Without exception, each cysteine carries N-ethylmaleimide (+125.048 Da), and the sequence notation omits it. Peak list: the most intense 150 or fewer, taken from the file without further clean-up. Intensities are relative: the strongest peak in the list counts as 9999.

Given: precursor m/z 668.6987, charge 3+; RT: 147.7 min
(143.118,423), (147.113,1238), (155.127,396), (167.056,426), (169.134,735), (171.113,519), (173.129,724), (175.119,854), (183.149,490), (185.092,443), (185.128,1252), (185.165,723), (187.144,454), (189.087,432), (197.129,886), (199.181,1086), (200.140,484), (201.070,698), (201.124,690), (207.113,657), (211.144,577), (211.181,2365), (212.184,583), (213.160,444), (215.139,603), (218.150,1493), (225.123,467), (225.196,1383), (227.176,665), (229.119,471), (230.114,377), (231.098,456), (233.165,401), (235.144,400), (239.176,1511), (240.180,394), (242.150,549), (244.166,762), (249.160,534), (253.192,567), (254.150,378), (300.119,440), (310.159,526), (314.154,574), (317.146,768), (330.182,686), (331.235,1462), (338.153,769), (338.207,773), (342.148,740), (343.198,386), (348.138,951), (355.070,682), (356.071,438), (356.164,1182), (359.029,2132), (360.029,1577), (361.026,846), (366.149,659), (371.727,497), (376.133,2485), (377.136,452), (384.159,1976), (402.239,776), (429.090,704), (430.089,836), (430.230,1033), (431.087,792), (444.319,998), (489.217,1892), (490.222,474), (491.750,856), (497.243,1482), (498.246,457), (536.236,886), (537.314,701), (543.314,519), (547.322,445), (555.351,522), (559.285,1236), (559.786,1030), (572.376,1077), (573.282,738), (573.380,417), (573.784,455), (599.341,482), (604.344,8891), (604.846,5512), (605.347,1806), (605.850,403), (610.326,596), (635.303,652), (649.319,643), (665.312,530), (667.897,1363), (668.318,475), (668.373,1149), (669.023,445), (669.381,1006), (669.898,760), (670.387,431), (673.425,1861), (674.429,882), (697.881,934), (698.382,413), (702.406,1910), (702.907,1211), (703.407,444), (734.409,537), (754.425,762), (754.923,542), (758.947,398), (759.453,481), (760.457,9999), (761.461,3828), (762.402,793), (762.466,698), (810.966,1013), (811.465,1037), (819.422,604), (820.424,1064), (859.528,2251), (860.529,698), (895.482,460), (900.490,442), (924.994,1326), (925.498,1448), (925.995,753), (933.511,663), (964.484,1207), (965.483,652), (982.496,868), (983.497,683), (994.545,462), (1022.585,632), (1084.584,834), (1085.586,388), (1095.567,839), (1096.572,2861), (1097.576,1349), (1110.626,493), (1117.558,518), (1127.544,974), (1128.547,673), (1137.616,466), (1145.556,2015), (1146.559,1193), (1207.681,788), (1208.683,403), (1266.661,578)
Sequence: (ac)-LCLLKEDYVSTQIIAK (85%); else anything else (15%)
Calculated mass: 2003.0649 Da
Precursor mass error: +4.7 ppm
Share of listed intensity explained: 40%
Source protein: GH11341p (Rpn5, Q9V3Z4)
Residues: 192-207
Observed mass: 2003.074 Da
Order not fixed by the main ion series: none
Peak assignments: 147.113 y1, 200.140 y2-H2O, 201.124 y2-NH3, 218.150 y2, 317.146 int. STQ, 331.235 y3, 343.198 int. TQI, 356.164 a2, 366.149 b2-H2O, 371.727 y7-H2O++, 384.159 b2, 430.230 int. STQI, 444.319 y4, 491.750 b7++, 497.243 b3, 498.246 b3 isotope, 536.236 int. KEDY, 555.351 y5-NH3, 572.376 y5, 573.282 b8++, 573.380 y5 isotope, 573.784 b8++ isotope, 610.326 b4, 673.425 y6, 674.429 y6 isotope, 697.881 y12++, 698.382 y12++ isotope, 754.425 y13++, 754.923 y13++ isotope, 760.457 y7, 761.461 y7 isotope, 762.466 y7 2nd isotope, 810.966 y14++, 811.465 y14++ isotope, 859.528 y8, 860.529 y8 isotope, 924.994 y15++, 925.498 y15++ isotope, 925.995 y15++ 2nd isotope, 964.484 b7-H2O, 965.483 b7-H2O isotope, 982.496 b7, 983.497 b7 isotope, 1022.585 y9, 1117.558 a8, 1127.544 b8-H2O, 1128.547 b8-H2O isotope, 1137.616 y10, 1145.556 b8, 1146.559 b8 isotope, 1266.661 y11

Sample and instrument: Taxon: Drosophila melanogaster. The sample: strain: S2R+; material: cells; silac mix: Hakai knockdown (heavy) vs lacZ control knockdown (light), forward. Proteins were digested with trypsin. Instrument used: Q Exactive Plus. Fragmentation used: HCD.